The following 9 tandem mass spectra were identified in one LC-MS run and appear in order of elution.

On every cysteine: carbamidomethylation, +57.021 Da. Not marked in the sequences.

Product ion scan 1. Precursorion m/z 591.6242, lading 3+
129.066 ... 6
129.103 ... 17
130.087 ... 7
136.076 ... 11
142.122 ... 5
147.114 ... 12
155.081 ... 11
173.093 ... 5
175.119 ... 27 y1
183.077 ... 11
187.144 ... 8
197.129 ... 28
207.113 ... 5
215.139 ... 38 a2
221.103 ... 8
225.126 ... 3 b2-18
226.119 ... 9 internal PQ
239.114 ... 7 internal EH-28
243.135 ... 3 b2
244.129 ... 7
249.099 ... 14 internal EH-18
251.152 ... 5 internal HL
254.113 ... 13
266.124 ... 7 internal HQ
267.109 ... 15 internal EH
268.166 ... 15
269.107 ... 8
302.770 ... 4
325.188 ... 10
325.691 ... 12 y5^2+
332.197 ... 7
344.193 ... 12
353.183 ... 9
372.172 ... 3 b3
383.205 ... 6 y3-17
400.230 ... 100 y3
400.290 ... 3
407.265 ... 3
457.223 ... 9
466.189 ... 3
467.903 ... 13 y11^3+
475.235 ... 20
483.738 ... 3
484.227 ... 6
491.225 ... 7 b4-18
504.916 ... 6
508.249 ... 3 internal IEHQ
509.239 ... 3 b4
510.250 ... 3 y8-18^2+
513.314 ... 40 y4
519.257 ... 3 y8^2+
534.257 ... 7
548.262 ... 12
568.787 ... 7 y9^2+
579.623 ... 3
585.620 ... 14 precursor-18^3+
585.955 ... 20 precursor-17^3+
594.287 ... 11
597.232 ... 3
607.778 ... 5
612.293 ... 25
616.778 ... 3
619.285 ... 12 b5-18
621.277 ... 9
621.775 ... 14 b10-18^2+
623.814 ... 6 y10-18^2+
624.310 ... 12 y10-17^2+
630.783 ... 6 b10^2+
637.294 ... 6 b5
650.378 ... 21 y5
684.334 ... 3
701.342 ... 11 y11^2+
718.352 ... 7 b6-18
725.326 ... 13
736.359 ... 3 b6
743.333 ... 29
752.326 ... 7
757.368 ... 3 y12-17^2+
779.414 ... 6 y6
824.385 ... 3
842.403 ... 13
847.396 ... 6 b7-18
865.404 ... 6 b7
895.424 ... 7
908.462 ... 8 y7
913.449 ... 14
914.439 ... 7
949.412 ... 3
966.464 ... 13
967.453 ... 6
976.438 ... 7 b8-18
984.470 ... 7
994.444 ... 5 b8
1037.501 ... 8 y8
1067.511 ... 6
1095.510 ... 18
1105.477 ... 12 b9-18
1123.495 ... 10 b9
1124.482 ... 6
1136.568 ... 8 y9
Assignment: EIEHQVEEEHLPQR
Probability: 99%
Formula: C75H117N23O27
Calculated monoisotopic mass: 1771.8489 Da
Precursor mass error: +1.0 ppm
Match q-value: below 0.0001

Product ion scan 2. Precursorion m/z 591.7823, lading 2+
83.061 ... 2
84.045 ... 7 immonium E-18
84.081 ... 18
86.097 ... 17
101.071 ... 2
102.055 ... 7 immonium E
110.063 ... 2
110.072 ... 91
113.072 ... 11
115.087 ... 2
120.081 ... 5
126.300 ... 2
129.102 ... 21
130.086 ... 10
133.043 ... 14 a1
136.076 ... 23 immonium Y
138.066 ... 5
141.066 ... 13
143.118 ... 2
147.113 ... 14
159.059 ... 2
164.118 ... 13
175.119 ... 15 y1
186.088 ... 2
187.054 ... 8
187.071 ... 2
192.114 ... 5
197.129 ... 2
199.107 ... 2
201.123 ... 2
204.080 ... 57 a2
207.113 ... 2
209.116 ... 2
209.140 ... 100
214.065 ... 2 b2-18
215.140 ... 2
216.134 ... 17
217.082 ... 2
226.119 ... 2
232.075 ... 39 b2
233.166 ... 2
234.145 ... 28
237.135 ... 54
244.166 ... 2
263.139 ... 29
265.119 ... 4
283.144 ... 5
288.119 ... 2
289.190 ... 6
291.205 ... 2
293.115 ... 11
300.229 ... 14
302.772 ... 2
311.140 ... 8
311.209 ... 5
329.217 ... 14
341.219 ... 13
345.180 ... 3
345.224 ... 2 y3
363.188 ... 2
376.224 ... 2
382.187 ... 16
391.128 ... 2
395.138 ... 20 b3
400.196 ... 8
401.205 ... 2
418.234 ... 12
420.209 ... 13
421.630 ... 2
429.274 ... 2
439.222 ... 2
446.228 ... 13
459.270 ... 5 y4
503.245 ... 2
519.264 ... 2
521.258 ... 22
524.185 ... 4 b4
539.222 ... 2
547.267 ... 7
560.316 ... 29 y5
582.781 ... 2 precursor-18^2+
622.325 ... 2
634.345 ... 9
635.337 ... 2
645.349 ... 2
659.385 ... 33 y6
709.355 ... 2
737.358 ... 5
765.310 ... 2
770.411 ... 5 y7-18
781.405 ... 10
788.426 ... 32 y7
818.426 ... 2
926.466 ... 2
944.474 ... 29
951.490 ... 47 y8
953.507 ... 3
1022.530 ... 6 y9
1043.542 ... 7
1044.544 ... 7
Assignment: CAYEVTNAVR
Probability: 99%
Formula: C49H79N15O17S
Calculated monoisotopic mass: 1181.5499 Da
Precursor mass error: +0.1 ppm
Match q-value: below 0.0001
Likely interfering peptide: HVYFITGESK [z=2] - 147.11: y1, 234.15: y2, 237.14: b2, 363.19: y3, 400.20: b3, 420.21: y4, 521.26: y5, 547.27: b4, 634.35: y6, 781.41: y7, 818.43: b7, 944.47: y8, 1043.54: y9

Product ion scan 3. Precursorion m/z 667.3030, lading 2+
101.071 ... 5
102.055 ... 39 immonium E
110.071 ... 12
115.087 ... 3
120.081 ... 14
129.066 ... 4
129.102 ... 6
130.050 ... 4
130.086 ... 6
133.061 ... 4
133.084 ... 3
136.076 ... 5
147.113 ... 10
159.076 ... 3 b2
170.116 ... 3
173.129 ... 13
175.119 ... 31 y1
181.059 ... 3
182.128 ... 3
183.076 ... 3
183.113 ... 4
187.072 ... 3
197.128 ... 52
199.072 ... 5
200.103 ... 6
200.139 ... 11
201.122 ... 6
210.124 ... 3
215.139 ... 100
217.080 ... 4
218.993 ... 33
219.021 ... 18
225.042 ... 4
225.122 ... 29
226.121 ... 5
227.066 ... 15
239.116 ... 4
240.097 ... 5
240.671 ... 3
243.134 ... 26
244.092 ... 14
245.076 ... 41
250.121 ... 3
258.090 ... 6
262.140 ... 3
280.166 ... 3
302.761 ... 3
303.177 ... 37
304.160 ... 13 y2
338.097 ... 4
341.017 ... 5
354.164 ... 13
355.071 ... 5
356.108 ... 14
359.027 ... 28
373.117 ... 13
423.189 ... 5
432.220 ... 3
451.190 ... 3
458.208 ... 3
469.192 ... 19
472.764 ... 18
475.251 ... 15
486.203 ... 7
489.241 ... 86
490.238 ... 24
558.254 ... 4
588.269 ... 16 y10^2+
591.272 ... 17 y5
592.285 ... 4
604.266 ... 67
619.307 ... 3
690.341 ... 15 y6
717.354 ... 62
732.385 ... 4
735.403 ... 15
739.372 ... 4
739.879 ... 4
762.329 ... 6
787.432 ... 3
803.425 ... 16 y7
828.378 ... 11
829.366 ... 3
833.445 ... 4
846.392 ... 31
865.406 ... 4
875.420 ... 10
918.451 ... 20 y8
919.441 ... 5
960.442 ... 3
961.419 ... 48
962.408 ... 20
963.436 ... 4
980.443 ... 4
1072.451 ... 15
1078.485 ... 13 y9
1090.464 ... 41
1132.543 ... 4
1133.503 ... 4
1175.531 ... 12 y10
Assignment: GTPCDLVTGEER
Probability: 90%
Formula: C53H88N16O22S
Calculated monoisotopic mass: 1332.5980 Da
Precursor mass error: -4.9 ppm
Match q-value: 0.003

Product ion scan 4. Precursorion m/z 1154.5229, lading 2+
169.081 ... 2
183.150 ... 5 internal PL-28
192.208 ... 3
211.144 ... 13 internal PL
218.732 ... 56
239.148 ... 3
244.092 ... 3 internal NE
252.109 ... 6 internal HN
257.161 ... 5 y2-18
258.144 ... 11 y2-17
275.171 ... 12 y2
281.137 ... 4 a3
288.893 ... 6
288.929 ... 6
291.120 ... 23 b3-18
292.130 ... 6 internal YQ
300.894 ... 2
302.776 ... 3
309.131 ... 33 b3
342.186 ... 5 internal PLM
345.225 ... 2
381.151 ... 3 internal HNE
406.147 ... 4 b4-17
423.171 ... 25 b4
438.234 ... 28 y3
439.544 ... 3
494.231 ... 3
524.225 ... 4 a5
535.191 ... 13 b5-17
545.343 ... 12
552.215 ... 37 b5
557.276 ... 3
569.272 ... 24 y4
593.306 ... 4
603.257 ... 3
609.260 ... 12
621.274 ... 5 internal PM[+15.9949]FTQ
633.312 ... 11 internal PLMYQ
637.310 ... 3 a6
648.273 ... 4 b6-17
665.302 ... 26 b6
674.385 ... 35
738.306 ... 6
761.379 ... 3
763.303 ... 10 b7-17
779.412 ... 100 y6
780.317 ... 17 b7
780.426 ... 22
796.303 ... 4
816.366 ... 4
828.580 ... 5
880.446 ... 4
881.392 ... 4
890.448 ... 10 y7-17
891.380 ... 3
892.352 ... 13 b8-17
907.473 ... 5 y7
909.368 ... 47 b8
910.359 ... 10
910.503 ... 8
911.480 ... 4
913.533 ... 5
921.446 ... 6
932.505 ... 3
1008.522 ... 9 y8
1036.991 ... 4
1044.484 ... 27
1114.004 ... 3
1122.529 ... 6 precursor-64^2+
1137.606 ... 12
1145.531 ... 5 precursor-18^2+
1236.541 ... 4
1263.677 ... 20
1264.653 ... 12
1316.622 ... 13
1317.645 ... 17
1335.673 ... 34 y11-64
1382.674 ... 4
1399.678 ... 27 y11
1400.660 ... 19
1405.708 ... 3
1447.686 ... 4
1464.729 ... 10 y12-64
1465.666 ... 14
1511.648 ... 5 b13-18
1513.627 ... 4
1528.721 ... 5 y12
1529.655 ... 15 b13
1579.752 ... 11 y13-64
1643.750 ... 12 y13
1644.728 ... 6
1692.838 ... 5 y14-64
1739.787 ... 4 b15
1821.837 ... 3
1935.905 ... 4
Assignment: NGHNEIDEPM[+15.9949]FTQPLMYQK
Probability: 99%
Formula: C100H150N26O33S2
Calculated monoisotopic mass: 2307.0300 Da
Precursor mass error: +0.5 ppm
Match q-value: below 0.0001

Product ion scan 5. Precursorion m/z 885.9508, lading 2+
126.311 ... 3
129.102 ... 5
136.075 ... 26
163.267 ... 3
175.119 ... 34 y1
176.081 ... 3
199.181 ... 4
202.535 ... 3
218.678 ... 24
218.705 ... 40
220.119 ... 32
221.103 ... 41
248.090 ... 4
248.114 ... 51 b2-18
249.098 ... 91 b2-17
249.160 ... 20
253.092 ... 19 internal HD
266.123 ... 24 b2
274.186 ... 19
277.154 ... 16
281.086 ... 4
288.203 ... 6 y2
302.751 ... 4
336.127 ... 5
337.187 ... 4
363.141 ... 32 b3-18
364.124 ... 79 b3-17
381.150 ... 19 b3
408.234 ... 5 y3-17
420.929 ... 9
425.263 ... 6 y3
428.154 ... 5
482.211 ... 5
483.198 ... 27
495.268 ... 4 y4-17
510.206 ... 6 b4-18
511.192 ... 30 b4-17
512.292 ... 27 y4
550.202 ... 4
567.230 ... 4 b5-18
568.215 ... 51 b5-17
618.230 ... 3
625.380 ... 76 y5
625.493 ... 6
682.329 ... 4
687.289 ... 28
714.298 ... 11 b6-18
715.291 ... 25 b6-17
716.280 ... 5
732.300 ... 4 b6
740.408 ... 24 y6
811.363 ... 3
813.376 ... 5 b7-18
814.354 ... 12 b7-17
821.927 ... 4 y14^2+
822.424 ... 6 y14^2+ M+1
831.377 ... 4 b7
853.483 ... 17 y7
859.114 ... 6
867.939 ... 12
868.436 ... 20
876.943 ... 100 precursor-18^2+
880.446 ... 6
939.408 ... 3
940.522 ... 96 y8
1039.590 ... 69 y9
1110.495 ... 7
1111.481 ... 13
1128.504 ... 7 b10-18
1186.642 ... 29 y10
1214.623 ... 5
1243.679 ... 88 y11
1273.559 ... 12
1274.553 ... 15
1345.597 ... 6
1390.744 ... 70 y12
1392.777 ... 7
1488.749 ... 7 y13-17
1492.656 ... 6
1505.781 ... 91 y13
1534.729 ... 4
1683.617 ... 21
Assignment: QHDFGFVSLDISHIR
Probability: 99%
Formula: C80H119N23O23
Calculated monoisotopic mass: 1769.8849 Da
Precursor mass error: +1.2 ppm
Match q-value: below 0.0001

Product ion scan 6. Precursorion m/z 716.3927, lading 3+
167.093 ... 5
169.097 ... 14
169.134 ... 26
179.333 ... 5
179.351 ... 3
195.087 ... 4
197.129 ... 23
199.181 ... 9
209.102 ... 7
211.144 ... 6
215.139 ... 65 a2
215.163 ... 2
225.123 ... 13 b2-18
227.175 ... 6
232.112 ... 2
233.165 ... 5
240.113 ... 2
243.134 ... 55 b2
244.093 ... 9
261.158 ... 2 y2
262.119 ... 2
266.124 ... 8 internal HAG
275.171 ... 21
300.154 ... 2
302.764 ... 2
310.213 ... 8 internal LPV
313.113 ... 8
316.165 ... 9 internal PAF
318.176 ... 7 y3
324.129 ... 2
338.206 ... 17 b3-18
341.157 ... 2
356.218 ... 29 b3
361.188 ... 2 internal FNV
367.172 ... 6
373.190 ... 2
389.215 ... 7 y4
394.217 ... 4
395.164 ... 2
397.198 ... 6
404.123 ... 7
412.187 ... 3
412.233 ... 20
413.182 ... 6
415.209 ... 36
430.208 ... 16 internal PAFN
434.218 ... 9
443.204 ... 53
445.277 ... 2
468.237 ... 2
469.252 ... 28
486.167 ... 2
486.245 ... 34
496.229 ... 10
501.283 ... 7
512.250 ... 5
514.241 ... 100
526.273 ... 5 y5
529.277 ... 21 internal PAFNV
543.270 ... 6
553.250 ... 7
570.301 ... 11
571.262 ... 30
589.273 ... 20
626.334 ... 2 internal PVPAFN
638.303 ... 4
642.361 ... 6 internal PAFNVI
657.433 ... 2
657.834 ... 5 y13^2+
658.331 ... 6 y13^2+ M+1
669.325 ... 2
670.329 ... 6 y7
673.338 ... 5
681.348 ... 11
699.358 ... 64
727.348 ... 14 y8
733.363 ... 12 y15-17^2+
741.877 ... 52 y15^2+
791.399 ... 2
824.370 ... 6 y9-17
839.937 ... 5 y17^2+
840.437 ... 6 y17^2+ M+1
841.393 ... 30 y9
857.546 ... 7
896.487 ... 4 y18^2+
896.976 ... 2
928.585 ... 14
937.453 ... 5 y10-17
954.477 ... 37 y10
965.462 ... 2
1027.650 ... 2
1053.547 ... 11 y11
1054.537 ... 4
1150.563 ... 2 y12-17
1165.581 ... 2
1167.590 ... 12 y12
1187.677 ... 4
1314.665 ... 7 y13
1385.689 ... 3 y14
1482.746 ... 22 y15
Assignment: EIILPVPAFNVINGGSHAGNK
Probability: 99%
Formula: C97H155N27O28
Calculated monoisotopic mass: 2146.1535 Da
Precursor mass error: +1.3 ppm
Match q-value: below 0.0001
Likely interfering peptide: DQCVASILVNIAK [z=2] - 244.09: b2, 404.12: b3, 445.28: y4, 657.43: y6, 857.55: y8, 928.59: y9, 1027.65: y10, 1187.68: y11

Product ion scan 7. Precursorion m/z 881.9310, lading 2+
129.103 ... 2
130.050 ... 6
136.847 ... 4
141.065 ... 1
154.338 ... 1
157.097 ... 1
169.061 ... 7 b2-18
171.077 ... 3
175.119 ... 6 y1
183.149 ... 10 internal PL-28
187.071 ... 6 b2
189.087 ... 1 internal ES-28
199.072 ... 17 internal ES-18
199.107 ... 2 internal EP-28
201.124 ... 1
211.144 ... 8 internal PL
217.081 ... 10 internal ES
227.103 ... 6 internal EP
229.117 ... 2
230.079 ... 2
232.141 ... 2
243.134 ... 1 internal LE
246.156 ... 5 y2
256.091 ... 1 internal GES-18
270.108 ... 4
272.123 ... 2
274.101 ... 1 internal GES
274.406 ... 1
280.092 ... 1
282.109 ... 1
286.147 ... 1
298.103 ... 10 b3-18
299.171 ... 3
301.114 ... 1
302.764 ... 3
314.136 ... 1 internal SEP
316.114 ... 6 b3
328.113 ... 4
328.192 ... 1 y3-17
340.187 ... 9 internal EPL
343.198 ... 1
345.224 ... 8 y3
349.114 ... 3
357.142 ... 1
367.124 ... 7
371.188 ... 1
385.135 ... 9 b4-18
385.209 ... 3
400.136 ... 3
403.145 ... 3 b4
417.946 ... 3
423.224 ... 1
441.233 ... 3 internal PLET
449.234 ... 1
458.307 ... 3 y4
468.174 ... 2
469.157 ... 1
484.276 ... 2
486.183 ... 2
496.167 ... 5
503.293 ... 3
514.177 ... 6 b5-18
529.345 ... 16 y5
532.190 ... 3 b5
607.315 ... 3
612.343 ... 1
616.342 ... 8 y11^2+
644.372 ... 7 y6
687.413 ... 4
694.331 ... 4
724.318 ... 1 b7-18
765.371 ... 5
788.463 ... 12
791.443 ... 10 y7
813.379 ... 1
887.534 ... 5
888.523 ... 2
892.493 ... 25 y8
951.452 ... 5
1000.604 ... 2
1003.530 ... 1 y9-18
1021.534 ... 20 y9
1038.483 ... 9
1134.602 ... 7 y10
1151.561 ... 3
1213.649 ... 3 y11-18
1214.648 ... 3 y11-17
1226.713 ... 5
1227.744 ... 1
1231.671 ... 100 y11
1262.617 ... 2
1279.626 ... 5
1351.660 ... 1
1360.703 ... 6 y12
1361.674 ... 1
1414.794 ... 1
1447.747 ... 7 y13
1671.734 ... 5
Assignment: EGESEPLETFDAIVAR
Probability: 99%
Formula: C76H119N19O29
Calculated monoisotopic mass: 1761.8421 Da
Precursor mass error: +3.0 ppm
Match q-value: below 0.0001
Likely interfering peptide: NDANPATHCFVTSPELVTALSIAGR [z=3] - 230.08: b2, 232.14: y2, 301.11: b3, 503.29: y5, 687.41: y7, 788.46: y8, 887.53: y9, 1226.71: y12, 1414.79: y14

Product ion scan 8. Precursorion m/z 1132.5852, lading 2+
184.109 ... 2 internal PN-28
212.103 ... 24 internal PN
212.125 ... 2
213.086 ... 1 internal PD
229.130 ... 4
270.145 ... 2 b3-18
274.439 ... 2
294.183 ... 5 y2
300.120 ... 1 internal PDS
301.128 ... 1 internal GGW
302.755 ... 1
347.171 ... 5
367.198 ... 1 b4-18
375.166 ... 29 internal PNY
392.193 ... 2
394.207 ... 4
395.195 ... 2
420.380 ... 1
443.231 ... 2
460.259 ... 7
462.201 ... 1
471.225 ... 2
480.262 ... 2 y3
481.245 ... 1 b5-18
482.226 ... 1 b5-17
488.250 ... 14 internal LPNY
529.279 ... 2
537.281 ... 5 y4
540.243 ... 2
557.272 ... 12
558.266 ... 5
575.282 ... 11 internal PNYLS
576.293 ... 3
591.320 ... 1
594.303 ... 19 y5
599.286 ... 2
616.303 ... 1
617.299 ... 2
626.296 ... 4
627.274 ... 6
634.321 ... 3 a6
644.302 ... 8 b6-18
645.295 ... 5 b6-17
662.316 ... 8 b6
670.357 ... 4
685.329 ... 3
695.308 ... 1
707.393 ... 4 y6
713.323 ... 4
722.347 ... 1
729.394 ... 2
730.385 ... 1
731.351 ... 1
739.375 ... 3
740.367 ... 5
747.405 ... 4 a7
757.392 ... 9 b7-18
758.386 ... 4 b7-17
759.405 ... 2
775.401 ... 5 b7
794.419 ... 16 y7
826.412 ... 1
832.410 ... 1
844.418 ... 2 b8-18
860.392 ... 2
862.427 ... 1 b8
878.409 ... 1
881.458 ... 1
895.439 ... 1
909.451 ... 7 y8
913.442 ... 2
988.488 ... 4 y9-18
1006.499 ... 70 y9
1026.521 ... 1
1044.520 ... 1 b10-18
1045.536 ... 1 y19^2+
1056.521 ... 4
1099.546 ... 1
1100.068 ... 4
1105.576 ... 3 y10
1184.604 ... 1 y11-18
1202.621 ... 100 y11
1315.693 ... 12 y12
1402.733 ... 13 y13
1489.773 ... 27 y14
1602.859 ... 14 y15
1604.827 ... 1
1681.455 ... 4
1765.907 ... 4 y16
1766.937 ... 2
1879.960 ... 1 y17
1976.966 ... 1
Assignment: SSLPNYLSSLPVPDSIGGWFK
Probability: 99%
Formula: C106H158N24O31
Calculated monoisotopic mass: 2263.1525 Da
Precursor mass error: +1.5 ppm
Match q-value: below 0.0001

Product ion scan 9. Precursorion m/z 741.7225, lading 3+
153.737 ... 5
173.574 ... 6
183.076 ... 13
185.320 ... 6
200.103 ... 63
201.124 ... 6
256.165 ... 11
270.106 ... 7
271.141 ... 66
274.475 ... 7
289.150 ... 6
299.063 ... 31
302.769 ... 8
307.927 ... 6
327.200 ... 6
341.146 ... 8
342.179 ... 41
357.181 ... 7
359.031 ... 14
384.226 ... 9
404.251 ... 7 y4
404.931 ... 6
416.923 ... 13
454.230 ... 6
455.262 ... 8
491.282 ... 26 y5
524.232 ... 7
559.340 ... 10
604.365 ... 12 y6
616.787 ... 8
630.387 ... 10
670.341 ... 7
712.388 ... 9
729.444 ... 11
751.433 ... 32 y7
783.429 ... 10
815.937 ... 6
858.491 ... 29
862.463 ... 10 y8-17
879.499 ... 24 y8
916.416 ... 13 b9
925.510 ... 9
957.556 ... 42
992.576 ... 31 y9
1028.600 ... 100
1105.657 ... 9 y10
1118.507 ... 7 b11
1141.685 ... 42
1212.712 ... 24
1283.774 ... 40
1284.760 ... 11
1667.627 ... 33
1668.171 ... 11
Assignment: VAMQDATAQMALLQFISSGLK
Probability: 90%
Formula: C97H163N25O30S2
Calculated monoisotopic mass: 2222.1439 Da
Precursor mass error: +0.8 ppm
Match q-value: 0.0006
Likely interfering peptide: AQAAIAVEVAEALVK [z=2] - 200.10: b2, 271.14: b3, 342.18: b4, 455.26: b5, 559.34: y5, 729.44: y7, 858.49: y8, 957.56: y9, 1028.60: y10, 1141.69: y11, 1212.71: y12

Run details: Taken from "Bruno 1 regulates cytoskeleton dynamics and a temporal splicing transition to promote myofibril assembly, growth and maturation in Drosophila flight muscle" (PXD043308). The sample material stems from Drosophila melanogaster. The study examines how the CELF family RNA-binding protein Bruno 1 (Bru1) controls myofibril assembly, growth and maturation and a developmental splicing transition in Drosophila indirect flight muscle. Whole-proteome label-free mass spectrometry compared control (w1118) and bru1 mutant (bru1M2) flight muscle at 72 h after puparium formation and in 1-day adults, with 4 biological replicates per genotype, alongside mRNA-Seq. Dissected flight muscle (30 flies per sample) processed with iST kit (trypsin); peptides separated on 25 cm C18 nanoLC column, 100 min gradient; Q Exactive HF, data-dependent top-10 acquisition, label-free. Sample details: material: flight muscle. Proteins were digested with trypsin. Mass spectrometer Q Exactive HF, fragmentation HCD.